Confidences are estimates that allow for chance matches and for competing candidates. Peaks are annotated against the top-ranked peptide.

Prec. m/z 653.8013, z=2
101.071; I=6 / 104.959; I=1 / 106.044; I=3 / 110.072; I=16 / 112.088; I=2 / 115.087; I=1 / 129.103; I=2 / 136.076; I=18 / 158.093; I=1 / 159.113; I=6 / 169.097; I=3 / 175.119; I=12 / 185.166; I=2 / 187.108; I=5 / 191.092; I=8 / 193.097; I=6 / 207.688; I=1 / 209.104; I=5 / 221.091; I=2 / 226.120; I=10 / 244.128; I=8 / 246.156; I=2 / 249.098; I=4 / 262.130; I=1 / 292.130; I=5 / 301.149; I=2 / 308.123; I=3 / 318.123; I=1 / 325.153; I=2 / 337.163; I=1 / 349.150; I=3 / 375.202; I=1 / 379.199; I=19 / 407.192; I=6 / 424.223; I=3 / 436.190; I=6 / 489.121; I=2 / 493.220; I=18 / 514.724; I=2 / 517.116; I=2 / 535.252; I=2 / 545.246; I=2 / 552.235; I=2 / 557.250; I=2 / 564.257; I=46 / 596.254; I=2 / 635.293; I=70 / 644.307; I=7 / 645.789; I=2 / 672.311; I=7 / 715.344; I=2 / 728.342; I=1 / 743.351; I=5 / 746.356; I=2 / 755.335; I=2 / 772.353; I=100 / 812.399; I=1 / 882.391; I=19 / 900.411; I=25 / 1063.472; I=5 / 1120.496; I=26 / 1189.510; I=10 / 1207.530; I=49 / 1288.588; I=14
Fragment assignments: [(175.119, "y1 +R"), (493.220, "y4 +GTC[+57.0215]"), (564.257, "y5 +A"), (635.293, "y6 +A"), (772.353, "y7 +H"), (900.411, "y8 +Q"), (1063.472, "y9 +Y"), (1120.496, "y10 +G"), (1207.530, "y11 +S"), (187.108, "b2 +VS"), (244.128, "b3 +G"), (407.192, "b4 +Y"), (535.252, "b5 +Q"), (672.311, "b6 +H"), (743.351, "b7 +A"), (158.093, "y1-NH3"), (318.123, "y2-NH3"), (552.235, "y10-NH3++"), (1189.510, "y11-H2O"), (169.097, "b2-H2O"), (226.120, "b3-H2O"), (159.113, "a2"), (379.199, "a4"), (193.097, "int. GY-CO"), (209.104, "int. HA"), (221.091, "int. GY"), (292.130, "int. YQ"), (301.149, "int. AAGT"), (308.123, "int. SGY"), (337.163, "int. QHA"), (349.150, "int. GYQ"), (101.071, "imm(Q)"), (110.072, "imm(H)"), (112.088, "imm(R-NH3)"), (136.076, "imm(Y)")]
Proposed peptide: VSGYQHAAGTC[+57.0215]R (confidence 99%)
Modified residues: carbamidomethylation on C11; Monoisotopic mass: 1305.5884 Da; Error: -0.3 ppm; Intensity explained: 83%; Bonds covered: 9 of 11; Taxon: Streptomyces rimosus; Residues the ladder does not order: G9-C11

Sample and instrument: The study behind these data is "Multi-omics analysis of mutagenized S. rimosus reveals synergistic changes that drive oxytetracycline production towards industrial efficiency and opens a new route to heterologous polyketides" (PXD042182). Derived from Streptomyces rimosus subsp. rimosus. Sample conditions: material: cells. The protease used was trypsin. Instrument of acquisition: Q Exactive HF. Where isotope peaks gave a fragment's charge, it was converted to its singly charged m/z.